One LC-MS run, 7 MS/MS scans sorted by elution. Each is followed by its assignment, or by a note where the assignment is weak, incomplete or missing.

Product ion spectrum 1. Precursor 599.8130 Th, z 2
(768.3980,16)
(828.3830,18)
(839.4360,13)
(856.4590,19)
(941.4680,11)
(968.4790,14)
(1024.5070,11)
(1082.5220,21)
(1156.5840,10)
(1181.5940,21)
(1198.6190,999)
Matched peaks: y7+ 856.4590, b7+ 828.3830, b8+ +L 941.4680, b9+ +T(-h2o) 1024.5070, y6-NH3+ 768.3980, y7-NH3+ 839.4360, y8-NH3+ 968.4790, y9-NH3+ 1082.5220, parent+ 1198.6190
ID: VNEAREELT(-h2o)R
Match confidence: 0.40

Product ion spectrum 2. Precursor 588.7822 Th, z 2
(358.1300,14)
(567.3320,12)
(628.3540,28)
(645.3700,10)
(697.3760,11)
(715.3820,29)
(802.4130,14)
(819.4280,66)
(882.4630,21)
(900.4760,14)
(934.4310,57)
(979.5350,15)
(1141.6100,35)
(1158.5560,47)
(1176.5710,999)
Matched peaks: y6+ 645.3700, y8+ +SS 819.4280, b3+ +(fo)-VDD 358.1300, y6-NH3+ 628.3540, y7-NH3+ 715.3820, y8-NH3+ 802.4130
ID: (fo)-VDDSSGSIGRR
Match confidence: 0.40

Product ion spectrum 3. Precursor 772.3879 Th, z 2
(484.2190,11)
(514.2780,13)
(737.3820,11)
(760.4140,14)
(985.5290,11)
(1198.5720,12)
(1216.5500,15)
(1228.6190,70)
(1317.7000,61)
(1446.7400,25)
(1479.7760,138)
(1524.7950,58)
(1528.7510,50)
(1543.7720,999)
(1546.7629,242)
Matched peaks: y14+ 1446.7400, b7+ 737.3820, b12+ 1198.5720, parent+ 1543.7720
ID: PPLLSNDSGM(ox)VAQAK
Match confidence: 0.60

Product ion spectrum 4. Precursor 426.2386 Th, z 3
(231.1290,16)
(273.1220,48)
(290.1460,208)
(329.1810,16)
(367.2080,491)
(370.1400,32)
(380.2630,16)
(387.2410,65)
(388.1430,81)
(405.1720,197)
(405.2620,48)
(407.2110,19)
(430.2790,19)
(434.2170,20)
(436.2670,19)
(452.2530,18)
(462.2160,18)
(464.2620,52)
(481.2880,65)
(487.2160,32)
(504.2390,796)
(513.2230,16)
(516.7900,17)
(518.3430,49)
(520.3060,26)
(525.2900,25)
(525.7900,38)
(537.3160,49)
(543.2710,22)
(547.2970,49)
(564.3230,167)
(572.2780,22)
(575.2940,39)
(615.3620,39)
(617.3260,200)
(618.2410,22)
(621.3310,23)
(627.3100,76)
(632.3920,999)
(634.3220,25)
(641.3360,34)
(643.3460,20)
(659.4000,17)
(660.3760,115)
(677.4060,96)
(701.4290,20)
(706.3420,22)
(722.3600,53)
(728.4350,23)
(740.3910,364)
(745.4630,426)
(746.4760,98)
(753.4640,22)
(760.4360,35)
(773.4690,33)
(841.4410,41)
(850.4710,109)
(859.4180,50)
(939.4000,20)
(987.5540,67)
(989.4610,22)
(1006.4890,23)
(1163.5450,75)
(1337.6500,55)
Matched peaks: none made
ID: unidentified

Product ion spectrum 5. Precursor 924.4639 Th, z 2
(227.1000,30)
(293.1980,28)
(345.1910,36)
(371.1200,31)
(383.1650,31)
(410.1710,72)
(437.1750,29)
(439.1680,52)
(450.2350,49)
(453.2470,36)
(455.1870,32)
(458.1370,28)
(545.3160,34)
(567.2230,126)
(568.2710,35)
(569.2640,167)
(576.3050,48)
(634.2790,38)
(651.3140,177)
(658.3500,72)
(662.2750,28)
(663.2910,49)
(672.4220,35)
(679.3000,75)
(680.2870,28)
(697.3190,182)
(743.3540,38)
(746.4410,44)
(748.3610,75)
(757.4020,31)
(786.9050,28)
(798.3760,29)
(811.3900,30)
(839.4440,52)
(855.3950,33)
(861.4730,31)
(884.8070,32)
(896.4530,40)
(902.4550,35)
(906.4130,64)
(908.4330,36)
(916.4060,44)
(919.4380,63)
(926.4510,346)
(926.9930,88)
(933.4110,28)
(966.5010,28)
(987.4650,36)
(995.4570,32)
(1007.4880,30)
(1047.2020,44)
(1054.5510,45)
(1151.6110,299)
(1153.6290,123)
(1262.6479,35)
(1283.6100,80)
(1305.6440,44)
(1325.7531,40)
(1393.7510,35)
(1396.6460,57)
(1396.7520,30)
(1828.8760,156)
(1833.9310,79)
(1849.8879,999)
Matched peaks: y5+ 658.3500, y9+ 1054.5510, y10+ +P 1151.6110, y10++ 576.3050, y12+ +LT(fo) 1393.7510, b5+ 455.1870, b6+ +L 568.2710, b7+ +T(fo) 697.3190, y11-H2O+ 1262.6479, b5-H2O+ 437.1750, b7-H2O+ 679.3000, b7-NH3+ 680.2870
ID: DGPNALT(fo)PPPTTPEWVK
Match confidence: 0.40

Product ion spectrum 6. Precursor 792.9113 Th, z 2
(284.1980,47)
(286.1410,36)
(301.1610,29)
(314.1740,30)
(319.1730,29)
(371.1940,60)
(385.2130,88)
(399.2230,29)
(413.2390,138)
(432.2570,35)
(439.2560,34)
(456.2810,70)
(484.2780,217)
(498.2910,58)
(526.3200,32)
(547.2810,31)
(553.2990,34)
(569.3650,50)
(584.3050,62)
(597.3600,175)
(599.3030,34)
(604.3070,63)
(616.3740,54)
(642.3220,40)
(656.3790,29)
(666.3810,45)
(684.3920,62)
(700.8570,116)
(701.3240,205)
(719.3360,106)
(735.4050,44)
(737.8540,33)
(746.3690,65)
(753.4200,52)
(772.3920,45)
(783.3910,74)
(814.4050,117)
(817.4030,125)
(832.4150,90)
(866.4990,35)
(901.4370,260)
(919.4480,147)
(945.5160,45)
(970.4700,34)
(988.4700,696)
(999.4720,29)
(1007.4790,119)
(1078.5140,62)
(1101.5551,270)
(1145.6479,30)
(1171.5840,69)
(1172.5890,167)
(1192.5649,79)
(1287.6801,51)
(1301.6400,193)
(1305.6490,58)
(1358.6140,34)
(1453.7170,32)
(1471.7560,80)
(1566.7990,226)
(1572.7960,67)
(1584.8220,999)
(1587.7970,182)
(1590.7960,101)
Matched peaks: y3+ +SGR 319.1730, y4+ +L 432.2570, y5+ +D 547.2810, y6+ +G 604.3070, y7+ +D 719.3360, y8+ +L 832.4150, y9+ +S(-h2o) 901.4370, y10+ +S 988.4700, y11+ +L 1101.5551, y12+ +A 1172.5890, y13+ +E 1301.6400, y14++ +V 700.8570, y15+ +A 1471.7560, b3+ +LAV 284.1980, b4+ +E 413.2390, b5+ +A 484.2780, b6+ +L 597.3600, b7+ +S 684.3920, b8+ +S(-h2o) 753.4200, b9+ +L 866.4990, y3-H2O+ 301.1610, y7-H2O+ 701.3240, y8-H2O+ 814.4050, y10-H2O+ 970.4700, y13-H2O++ 642.3220, y15-H2O+ 1453.7170, b7-H2O+ 666.3810, b8-H2O+ 735.4050, a5+ 456.2810, a6+ 569.3650, parent+ 1584.8220, internal LDG 286.1410, internal EAL 314.1740, internal AVEA 371.1940
ID: LAVEALSS(-h2o)LDGDLSGR
Match confidence: 0.65
Alternative assignments: LAVEALSSLD(-h2o)GDLSGR [0.15]; LAVEALS(-h2o)SLDGDLSGR [0.05]
Localization is not certain.
From protein: Creatine kinase B-type (Ckb, Q04447); Position in protein: 157-172; Organism: Mus musculus

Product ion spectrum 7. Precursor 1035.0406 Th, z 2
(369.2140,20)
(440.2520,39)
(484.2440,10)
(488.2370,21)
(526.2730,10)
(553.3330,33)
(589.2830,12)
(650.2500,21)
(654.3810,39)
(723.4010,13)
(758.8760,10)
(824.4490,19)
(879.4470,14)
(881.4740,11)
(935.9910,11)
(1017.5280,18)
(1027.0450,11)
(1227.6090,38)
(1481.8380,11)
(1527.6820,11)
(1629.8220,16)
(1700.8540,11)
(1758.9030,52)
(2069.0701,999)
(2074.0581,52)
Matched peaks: y10+ 1227.6090, y13++ +TST 758.8760, y14+ +L 1629.8220, y15+ +A 1700.8540, y16++ +G 879.4470, y17++ +L 935.9910, b4+ 369.2140, b5+ +A 440.2520, b6+ +L 553.3330, b7+ +T 654.3810, b8-H2O+ 723.4010, b9-H2O+ 824.4490, parent+ 2069.0701
ID: (fo)-GLLGALTSTPYSPTQHLER
Match confidence: 0.35

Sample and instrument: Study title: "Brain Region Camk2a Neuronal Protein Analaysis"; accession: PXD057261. Species of origin: Mus musculus. Camk2a+ excitatory neurons in mice were labelled in vivo with a cell-type-specific BONCAT tool (mutant PheRS expressed under Camk2a-Cre), brain regions were dissected, and labelled nascent proteins were enriched and analysed by LC-MS. These runs compare cortex from a BONCAT transgenic mouse with a wild-type background control to identify labelled neuronal proteins. Experimental condition: extract: BONCAT-labelled protein enrichment (DBCO beads). The protease here was trypsin. For these measurements the instrument was timsTOF Pro.